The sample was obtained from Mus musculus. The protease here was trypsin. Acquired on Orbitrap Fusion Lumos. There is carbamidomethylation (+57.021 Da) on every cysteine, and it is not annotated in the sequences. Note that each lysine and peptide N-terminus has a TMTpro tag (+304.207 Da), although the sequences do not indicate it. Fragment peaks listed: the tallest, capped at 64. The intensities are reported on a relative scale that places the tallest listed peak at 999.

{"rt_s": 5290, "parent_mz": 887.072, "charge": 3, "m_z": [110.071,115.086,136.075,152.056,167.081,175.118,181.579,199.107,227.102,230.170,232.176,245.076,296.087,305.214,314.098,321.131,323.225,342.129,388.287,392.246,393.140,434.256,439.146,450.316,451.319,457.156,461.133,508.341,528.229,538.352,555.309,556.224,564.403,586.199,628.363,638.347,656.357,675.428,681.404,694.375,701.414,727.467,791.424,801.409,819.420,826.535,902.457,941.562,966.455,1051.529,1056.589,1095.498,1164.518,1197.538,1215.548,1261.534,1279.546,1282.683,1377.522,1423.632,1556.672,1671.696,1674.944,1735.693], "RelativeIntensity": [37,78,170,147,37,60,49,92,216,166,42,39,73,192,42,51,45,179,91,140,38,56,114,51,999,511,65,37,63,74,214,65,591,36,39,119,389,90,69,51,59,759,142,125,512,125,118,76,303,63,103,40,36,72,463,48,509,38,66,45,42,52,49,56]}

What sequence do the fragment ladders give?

The 3+ precursor ion, m/z 887.072, has neutral mass 2658.194 Da.

Starting from water plus a proton (19.018), the y series reads from the C-terminus:
y1 451.319: +432.301 = K(+304.21)
y2 564.403: +113.084 = L/I
y3 727.467: +163.064 = Y
y4 826.535: +99.068 = V
y5 941.562: +115.027 = D
y6 1056.589: +115.027 = D
y8 1282.683: +226.094 = a mass that would fit E + P
What is left from the last y ion to MH+: 1376.52 = a gap, not read here

The b ladder begins at 1.007 (a proton) and is read from the N-terminus:
b1 392.246: +391.239 = S with the terminal +304.21
b2 555.309: +163.063 = Y
b3 656.357: +101.048 = T
b4 819.420: +163.063 = Y
b5 966.455: +147.035 = M(+15.99)
b6 1095.498: +129.043 = E
b(n) 1377.522: +282.024 = a gap, not read here

From these steps alone: SYTYM[Oxidation]E[282.024 Da][226.094 Da]DDVYLK. L = Leu or Ile.

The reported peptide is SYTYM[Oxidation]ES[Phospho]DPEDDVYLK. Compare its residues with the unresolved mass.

282.024: S[Phospho]D, 282.025 by calculation
226.094: PE, 226.095 by calculation
The peptide's calculated mass is 2658.195 Da.

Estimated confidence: 99%
Assignments: 451.319: y1+ | 564.403: y2+ | 727.467: y3+ | 826.535: y4+ | 941.562: y5+ | 1056.589: y6+ | 1282.683: y8+ | 392.246: b1+ | 555.309: b2+ | 656.357: b3+ | 819.420: b4+ | 966.455: b5+ | 1095.498: b6+ | 1377.522: b8+ | 638.347: b3-H2O+ | 801.409: b4-H2O+ | 902.457: b5-CH4SO+ | 1164.518: b7-H3PO4+ | 1279.546: b8-H3PO4+ | 1735.693: b12-H3PO4+ | 628.363: a3+ | 791.424: a4+ | 199.107: int(PE-CO) | 227.102: int(PE) | 245.076: int(ED) | 342.129: int(DPE) | 457.156: int(DPED) | 556.224: int(PEDDV) | 136.075: immonium Y | 305.214: whole tag